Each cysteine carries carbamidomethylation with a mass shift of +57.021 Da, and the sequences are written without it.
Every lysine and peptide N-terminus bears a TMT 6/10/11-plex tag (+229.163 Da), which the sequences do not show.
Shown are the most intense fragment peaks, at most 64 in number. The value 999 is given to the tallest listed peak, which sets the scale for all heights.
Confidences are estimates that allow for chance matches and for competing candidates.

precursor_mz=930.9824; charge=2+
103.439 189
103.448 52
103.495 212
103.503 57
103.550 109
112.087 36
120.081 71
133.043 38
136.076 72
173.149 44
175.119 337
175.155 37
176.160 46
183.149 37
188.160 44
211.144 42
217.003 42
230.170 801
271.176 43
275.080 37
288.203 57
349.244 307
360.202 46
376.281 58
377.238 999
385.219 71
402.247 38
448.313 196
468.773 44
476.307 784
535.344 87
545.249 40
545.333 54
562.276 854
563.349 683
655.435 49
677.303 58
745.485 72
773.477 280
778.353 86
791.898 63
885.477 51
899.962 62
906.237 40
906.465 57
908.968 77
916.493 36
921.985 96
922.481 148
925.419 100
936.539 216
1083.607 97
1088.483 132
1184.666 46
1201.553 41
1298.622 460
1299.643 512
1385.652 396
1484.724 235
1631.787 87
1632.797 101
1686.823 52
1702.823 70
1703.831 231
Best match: FVSPIYFTDCNLR
Estimated confidence: 99%
Chemical formula: C83[13C]4H130N19[15N]O23S
Error: +3.2 ppm
Bond coverage: 11 of 12
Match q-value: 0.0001
Protein match: Alpha-mannosidase 2C1 (Man2c1, P21139)
Residues the ladder does not order: P4-I5
Annotated peaks: y1 = 175.119 | y2 = 288.203 | y3 = 402.247 | y4 = 562.276 | y5 = 677.303 | y6 = 778.353 | y7 = 925.419 | y8 = 1088.483 | y10 = 1298.622 | y11 = 1385.652 | y12 = 1484.724 | b1 = 377.238 | b2 = 476.307 | b5 = 773.477 | b6 = 936.539 | b7 = 1083.607 | b8 = 1184.666 | y2-NH3 = 271.176 | y3-NH3 = 385.219 | y4-NH3 = 545.249 | b3-H2O = 545.333 | a1 = 349.244 | a2 = 448.313 | a3 = 535.344 | a5 = 745.485 | internal PI-CO = 183.149 | internal PI = 211.144 | internal CN = 275.080 | R-NH3 immonium = 112.087 | F immonium = 120.081 | C(cam) immonium = 133.043 | Y immonium = 136.076 | whole tag = 230.170

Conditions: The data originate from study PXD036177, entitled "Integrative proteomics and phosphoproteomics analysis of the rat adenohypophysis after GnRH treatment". Sample organism: Rattus norvegicus. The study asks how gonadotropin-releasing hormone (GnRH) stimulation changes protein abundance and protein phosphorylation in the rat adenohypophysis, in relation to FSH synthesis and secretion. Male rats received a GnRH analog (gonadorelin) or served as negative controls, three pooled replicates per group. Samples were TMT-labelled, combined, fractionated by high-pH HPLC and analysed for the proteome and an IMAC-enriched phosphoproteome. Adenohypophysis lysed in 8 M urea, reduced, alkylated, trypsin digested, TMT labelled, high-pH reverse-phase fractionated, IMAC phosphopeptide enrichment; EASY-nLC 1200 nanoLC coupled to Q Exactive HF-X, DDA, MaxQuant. Sample details: material: adenohypophysis; multiplexed conditions: negative control and GnRH (gonadorelin) treated. Cleaved with trypsin. Note that fragmentation was by HCD.